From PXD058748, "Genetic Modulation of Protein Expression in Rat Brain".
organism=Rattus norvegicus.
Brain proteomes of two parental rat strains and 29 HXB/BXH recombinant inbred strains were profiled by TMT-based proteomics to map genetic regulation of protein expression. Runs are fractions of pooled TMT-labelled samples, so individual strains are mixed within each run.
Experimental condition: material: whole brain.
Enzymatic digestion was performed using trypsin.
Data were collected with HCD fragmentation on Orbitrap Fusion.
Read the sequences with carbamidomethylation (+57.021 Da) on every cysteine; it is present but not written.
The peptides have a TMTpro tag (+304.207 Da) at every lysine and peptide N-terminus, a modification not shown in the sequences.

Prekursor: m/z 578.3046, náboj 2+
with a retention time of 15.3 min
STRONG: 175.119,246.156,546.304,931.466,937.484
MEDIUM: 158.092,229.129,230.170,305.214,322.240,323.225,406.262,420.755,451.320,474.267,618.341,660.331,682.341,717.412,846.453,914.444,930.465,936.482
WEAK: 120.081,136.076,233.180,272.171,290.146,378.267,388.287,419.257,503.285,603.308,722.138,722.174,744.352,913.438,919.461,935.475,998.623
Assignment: TM(ox)EVEAR
Confidence: 99%
Modified residues: oxidation on M2
Molecular formula: C41[13C]7H83N11[15N]2O17S
Mass error: +1.8 ppm
Share of listed intensity explained: 51%
Bond coverage: 5 of 6
Order not fixed by the main ion series: V4-E5
Ions assigned:
158.09,y1-NH3+
175.12,y1+
229.13,y2-NH3+
246.16,y2+
305.21,tag ion
378.27,a1+
406.26,b1+
474.27,y4+
546.30,prec-CH4SO++
603.31,y5+
618.34,b3-CH4SO+
682.34,b3+
717.41,b4-CH4SO+
846.45,b5-CH4SO+